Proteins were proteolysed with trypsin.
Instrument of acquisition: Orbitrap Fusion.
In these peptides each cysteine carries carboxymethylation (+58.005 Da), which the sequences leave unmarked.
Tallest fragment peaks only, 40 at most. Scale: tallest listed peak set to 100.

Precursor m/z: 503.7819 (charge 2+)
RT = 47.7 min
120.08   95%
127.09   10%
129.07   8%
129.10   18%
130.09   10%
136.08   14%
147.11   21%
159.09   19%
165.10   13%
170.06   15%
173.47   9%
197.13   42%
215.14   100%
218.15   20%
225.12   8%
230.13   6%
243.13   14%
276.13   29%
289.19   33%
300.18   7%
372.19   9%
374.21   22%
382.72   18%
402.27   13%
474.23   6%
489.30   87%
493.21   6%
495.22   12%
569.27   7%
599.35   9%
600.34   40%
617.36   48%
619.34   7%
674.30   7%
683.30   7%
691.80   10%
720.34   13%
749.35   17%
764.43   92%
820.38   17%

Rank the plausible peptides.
{"EIFQSIAAK": "near certain, 99%"}

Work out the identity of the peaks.
147.11 -> y1 +K | 218.15 -> y2 +A | 289.19 -> y3 +A | 402.27 -> y4 +I | 489.30 -> y5 +S | 617.36 -> y6 +Q | 764.43 -> y7 +F | 382.72 -> y7++ | 243.13 -> b2 +EI | 129.10 -> y1-H2O | 130.09 -> y1-NH3 | 599.35 -> y6-H2O | 600.34 -> y6-NH3 | 300.18 -> y6-H2O++ | 374.21 -> y7-NH3++ | 225.12 -> b2-H2O | 372.19 -> b3-H2O | 215.14 -> a2 | 276.13 -> internal FQ | 120.08 -> F immonium

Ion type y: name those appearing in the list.
y1, y2, y3, y4, y5, y6 and y7.

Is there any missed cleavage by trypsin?
Zero.